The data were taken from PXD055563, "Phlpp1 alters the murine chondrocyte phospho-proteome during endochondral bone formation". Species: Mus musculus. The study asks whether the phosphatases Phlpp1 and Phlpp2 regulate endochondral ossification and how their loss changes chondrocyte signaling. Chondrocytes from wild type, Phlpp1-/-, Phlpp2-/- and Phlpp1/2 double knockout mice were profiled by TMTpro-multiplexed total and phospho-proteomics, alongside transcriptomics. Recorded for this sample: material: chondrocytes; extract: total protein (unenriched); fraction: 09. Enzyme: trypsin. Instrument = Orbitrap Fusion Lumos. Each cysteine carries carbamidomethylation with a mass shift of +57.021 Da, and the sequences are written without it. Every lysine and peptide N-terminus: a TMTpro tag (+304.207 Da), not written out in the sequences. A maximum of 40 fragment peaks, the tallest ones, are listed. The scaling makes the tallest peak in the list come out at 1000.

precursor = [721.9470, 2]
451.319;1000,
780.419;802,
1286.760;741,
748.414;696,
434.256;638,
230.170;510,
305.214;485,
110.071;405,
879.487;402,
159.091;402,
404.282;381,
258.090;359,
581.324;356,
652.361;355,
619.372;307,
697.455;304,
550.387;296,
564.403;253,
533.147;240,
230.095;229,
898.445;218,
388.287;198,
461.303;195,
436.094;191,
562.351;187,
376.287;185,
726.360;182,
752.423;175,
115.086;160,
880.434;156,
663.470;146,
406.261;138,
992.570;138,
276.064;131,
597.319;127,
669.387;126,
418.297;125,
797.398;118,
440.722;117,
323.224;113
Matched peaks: [(305.214, "whole tag"), (406.261, "a1"), (434.256, "b1"), (451.319, "y1"), (564.403, "y2"), (581.324, "b2"), (652.361, "b3"), (663.470, "y3"), (752.423, "a4"), (780.419, "b4"), (879.487, "b5"), (992.570, "b6")]
Potential peptides:
  EFAQVIK (high, 99%)
PTMs: only the fixed ones | Elemental formula: C55[13C]14H113N11[15N]4O17 | Calculated monoisotopic mass: 1441.8790 Da | Precursor mass error: +0.3 ppm | Matched intensity: 40% | Bonds covered: 6 of 6 | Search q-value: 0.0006 | Protein: Fumarate hydratase, mitochondrial (Fh, P97807) | Organism: Mus musculus | Neutral mass: 1441.879 Da | Residues the ladder does not order: none